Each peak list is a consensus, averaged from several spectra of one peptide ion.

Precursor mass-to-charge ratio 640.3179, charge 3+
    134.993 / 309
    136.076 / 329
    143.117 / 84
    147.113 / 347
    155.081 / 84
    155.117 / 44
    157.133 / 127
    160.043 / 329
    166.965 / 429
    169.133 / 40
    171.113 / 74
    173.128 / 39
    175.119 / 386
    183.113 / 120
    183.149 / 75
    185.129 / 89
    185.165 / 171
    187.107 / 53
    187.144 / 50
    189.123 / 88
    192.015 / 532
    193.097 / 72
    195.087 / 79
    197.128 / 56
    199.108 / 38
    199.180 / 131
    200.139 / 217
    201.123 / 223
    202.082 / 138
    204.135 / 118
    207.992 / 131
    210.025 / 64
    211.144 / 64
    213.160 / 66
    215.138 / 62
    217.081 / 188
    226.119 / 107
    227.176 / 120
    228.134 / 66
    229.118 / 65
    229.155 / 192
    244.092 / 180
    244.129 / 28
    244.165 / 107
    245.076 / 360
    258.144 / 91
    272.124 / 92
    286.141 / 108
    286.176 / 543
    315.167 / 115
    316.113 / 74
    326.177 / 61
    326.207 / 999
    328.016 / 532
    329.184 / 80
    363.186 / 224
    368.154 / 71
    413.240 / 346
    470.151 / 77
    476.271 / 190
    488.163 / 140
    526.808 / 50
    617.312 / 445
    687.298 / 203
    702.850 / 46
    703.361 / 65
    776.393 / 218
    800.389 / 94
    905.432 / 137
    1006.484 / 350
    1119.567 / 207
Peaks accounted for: 147.113 = y1 +K, 363.186 = y3 +SE, 476.271 = y4 +L, 776.393 = y6 +HY, 905.432 = y7 +E, 1006.484 = y8 +T, 1119.567 = y9 +L, 702.850 = y12(2+) +GDI, 200.139 = b2 +AK, 315.167 = b3 +D, 687.298 = b7, 258.144 = y2-H2O, 183.113 = b2-NH3, 244.092 = int AGD, 286.141 = int GDI, 316.113 = int DEA, 368.154 = int TEH, 136.076 = Y immonium, 703.361 = y12(2+) 13C
Leading candidate: AKDEAGDILTEHYLSEK
Confidence in the match: confident
Mods: none
Formula: C83H131N21O31
Share of listed intensity explained: 27%

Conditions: Sample source (organism): Escherichia coli. For these spectra the fragmentation method was HCD.